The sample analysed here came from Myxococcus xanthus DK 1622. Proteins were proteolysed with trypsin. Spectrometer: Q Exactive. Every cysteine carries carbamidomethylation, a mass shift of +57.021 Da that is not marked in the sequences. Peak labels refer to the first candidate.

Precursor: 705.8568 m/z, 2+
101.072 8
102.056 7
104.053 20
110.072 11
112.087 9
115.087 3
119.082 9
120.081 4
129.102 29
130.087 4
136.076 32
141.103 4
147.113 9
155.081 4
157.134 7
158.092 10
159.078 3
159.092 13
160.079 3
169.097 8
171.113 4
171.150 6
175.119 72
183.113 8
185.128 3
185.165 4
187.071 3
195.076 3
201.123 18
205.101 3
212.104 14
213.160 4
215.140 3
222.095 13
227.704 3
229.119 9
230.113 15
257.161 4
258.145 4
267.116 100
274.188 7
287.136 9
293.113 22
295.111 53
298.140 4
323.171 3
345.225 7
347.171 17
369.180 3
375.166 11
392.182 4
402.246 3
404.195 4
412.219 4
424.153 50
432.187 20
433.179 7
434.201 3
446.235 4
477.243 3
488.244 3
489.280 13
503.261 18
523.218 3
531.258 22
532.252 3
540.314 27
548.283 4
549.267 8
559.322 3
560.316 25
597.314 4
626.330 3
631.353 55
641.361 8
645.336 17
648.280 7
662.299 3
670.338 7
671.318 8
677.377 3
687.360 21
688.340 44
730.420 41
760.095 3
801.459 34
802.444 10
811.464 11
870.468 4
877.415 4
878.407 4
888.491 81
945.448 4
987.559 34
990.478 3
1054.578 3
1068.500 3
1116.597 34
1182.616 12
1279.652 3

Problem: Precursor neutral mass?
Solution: 1409.699 Da, from (m/z − 1.00728) × 2.

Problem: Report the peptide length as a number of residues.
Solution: It has 13 residues.

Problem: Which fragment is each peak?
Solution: y1 = 175.119; y2 = 274.188; y3 = 402.246; y4 = 489.280; y5 = 560.316; y6 = 631.353; y7 = 730.420; y8 = 801.459; y9 = 888.491; y10 = 987.559; y11 = 1116.597; b2 = 295.111; b3 = 424.153; b4 = 523.218; y1-NH3 = 158.092; y2-NH3 = 257.161; a2 = 267.116; internal SA = 159.078; internal AV = 171.113; internal EV-CO = 201.123; internal AAS-H2O = 212.104; internal EV = 229.119; internal AAS = 230.113; internal VSA = 258.145; internal ASQ = 287.136; internal YE = 293.113; internal YEV = 392.182; immonium Q = 101.072; immonium E = 102.056; immonium M = 104.053; immonium R-NH3 = 112.087; immonium Y = 136.076

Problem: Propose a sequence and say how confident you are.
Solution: MYEVSAVAASQVR
Match probability: 0.99
Alternatives: none

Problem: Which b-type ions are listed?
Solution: b2, b3 and b4.

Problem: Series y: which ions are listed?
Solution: y1, y2, y3, y4, y5, y6, y7, y8, y9, y10 and y11.

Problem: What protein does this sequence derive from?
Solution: DUF4340 domain-containing protein (MXAN_0446, Q1DF57), residues 301 to 313.

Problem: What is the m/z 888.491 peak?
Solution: The peak at m/z 888.491 is the ion y9, which here means the last 9 residues (SAVAASQVR), charge 1+.